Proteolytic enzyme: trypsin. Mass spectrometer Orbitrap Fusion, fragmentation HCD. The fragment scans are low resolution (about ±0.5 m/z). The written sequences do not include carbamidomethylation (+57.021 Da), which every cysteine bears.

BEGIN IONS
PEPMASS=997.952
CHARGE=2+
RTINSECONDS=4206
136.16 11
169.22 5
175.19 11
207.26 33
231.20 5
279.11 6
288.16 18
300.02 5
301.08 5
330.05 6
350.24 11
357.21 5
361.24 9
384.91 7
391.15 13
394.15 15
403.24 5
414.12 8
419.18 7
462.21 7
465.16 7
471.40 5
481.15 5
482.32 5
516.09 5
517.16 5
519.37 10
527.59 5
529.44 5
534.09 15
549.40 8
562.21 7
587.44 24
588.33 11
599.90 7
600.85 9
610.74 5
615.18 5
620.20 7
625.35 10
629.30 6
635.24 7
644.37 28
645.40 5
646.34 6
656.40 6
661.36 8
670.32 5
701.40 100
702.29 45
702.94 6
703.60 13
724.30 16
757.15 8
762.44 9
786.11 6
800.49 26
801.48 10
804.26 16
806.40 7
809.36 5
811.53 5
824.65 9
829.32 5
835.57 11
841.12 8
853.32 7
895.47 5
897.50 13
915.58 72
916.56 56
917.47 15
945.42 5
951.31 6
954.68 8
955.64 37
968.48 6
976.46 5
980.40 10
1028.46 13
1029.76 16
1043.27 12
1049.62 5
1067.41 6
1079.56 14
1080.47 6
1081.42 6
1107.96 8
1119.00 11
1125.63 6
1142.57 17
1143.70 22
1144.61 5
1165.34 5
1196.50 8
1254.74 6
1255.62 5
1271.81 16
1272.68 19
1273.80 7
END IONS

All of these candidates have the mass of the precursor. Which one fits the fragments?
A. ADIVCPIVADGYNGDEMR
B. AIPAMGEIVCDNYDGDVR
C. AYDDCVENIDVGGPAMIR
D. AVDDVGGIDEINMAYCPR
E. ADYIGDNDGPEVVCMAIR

AYDDCVENIDVGGPAMIR, listed as C. Matches among the b and y ions: 4 for A, 4 for B, 17 for C, 2 for D and 4 for E.

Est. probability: 0.99
Fragment annotation: 175.19 = y1, 288.16 = y2, 419.18 = y3, 587.44 = y5, 644.37 = y6, 701.40 = y7, 800.49 = y8, 915.58 = y9, 1028.46 = y10, 1142.57 = y11, 1271.81 = y12, 350.24 = b3, 465.16 = b4, 625.35 = b5, 724.30 = b6, 853.32 = b7, 897.50 = y9-H2O, 1125.63 = y11-NH3, 1254.74 = y12-NH3, 207.26 = a2, 136.16 = imm(Y), 588.33 = y5 13C, 645.40 = y6 13C, 702.29 = y7 13C, 801.48 = y8 13C, 1255.62 = y12-NH3 13C